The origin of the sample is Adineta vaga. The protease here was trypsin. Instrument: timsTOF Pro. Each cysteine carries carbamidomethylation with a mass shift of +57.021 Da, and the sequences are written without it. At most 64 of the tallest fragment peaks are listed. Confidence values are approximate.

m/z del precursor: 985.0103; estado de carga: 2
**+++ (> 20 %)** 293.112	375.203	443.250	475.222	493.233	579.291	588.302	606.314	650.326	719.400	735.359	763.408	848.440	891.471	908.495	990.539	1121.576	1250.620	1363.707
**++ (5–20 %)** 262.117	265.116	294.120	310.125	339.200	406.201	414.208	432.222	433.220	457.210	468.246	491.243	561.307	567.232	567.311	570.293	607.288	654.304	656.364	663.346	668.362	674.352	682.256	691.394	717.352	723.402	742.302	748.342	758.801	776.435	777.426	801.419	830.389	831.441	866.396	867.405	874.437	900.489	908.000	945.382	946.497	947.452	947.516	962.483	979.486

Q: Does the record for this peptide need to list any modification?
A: Modifications to report: none.

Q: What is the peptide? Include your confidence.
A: EYISLLEMVQLAFQER, probability 0.99

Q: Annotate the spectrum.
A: 265.116 = a2, 293.112 = b2, 406.201 = b3, 414.208 = y3-H2O, 432.222 = y3, 443.250 = SLLE internal, 475.222 = b4-H2O, 493.233 = b4, 579.291 = y4, 588.302 = b5-H2O, 606.314 = b5, 650.326 = y5, 719.400 = b6, 763.408 = y6, 848.440 = b7, 874.437 = y7-NH3, 891.471 = y7, 979.486 = b8, 990.539 = y8, 1121.576 = y9, 1250.620 = y10, 1363.707 = y11

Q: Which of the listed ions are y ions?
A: y3, y4, y5, y6, y7, y8, y9, y10 and y11.